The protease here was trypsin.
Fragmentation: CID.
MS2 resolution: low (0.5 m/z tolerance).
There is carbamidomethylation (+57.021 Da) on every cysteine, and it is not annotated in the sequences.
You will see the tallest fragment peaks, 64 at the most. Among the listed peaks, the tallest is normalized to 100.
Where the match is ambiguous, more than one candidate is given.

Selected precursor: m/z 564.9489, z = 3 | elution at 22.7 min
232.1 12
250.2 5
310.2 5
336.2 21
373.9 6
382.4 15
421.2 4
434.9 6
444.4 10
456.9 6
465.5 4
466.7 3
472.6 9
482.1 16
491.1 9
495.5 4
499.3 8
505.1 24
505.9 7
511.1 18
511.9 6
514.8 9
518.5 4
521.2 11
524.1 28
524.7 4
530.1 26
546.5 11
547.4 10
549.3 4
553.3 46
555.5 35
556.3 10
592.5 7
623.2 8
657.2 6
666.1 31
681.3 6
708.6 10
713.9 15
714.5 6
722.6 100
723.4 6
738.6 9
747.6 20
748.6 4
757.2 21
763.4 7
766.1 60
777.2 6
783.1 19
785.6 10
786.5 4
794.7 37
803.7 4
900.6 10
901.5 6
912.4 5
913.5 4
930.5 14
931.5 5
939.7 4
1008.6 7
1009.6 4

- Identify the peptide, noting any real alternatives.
  KAPSHLEPAHDFISGS
Confidence: 0.99

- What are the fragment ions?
  y(3)-H2O (232.1), y(3) (250.2), b(7)++ (382.4), b(12)+++ (444.4), b(13)+++ (482.1), b(14)+++ (511.1), b(5) (521.2), b(15)+++ or y(10)++ (530.1), b(11)++ (592.5), b(12)++ (666.1), b(13)++ (722.6), y(14)-H2O++ (738.6), y(14)++ (747.6), b(14)-H2O++ (757.2), b(7) (763.4), b(14)++ (766.1), y(15)++ (783.1), b(15)-H2O++ (785.6), b(15)++ (794.7), y(9) (930.5)

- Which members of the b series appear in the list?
  b5, b7, b11, b12, b13, b14 and b15.

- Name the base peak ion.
  Identity of m/z 722.6: b(13)++ - the first 13 residues (KAPSHLEPAHDFI), charge 2+.

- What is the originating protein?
  Uncharacterized protein YuaE (yuaE, O32078), residues 80 to 95.